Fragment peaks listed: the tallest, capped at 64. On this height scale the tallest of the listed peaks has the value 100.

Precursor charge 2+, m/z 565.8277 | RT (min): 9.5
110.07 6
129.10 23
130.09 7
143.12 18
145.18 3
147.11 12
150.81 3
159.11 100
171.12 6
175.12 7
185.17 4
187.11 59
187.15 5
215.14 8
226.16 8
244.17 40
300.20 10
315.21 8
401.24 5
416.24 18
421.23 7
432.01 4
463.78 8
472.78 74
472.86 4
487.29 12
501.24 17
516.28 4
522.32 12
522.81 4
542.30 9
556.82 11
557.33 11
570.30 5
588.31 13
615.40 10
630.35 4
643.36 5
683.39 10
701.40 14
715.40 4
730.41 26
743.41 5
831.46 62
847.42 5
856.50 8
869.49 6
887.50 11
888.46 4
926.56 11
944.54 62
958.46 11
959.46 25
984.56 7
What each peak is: y(1)-H2O 129.10; y(1)-NH3 130.09; y(1) 147.11; a(2) 159.11; b(2) 187.11; int LT-CO 187.15; int LT 215.14; y(2) 244.17; b(3) 300.20; y(3) 315.21; b(4) 401.24; y(8)^2+ 416.24; y(9)-H2O^2+ 463.78; y(9)^2+ 472.78; y(5) 487.29; y(10)^2+ 522.32; precursor-H2O^2+ 556.82; precursor-H2O^2+ iso1 557.33; b(7) 715.40; y(7) 730.41; y(8) 831.46; b(9) 887.50; y(9) 944.54
Assignment: SVLTDKATAPK
How sure: 99%
Mods: none
Precursor error: +5.8 ppm
Intensity explained: 70%
Bonds covered: 9 of 10
Source protein: tRNA (N6-threonylcarbamoyladenosine(37)-N6)-methyltransferase TrmO (tsaA, A0A4P6HJC3)
Neutral mass: 1129.641 Da
Residues whose order the peaks leave open: D5-K6

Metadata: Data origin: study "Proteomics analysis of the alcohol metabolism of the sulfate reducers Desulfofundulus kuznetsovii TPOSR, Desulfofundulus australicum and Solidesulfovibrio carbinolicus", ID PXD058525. Recorded for this sample: material: cells; genotype: wild type; treatment: electron donor: ethanol; dose: 20 mM; medium: sulfate basal medium with cobalt and vitamin B12; time: mid-exponential phase. The protease here was trypsin. Acquisition: HCD on Orbitrap Exploris 480.